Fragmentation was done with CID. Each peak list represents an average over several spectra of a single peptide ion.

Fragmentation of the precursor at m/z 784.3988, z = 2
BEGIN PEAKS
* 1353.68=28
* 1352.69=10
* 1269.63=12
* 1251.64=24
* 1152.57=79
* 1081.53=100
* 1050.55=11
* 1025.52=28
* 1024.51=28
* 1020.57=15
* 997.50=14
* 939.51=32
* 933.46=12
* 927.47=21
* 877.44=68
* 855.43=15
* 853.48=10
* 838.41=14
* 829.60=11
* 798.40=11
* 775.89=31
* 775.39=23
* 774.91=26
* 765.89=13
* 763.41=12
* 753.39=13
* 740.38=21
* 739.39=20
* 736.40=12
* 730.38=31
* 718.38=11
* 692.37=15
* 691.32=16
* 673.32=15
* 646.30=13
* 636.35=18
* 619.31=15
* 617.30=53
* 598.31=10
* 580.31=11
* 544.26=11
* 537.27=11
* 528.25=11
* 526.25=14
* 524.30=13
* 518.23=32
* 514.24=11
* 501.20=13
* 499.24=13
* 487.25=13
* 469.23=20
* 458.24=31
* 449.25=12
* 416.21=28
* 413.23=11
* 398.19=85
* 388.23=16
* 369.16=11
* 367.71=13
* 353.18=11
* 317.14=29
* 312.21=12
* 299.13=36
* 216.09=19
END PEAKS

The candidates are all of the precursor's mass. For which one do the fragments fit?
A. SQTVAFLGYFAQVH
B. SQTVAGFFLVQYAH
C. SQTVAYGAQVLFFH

Answer: B, SQTVAGFFLVQYAH.

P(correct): 0.99
Ions assigned: [(216.09, "b(2)"), (299.13, "b(3)-H2O"), (317.14, "b(3)"), (398.19, "b(4)-H2O"), (416.21, "b(4)"), (469.23, "b(5)-H2O"), (487.25, "b(5)"), (501.20, "y(4)-NH3"), (518.23, "y(4)"), (526.25, "b(6)-H2O"), (544.26, "b(6)"), (617.30, "y(5)"), (673.32, "b(7)-H2O"), (691.32, "b(7)"), (730.38, "y(6)"), (775.39, "parent-H2O²⁺"), (775.89, "parent-NH3²⁺"), (838.41, "b(8)"), (877.44, "y(7)"), (933.46, "b(9)-H2O"), (1024.51, "y(8)"), (1025.52, "y(8)+i"), (1050.55, "b(10)"), (1081.53, "y(9)"), (1152.57, "y(10)"), (1251.64, "y(11)"), (1352.69, "y(12)")]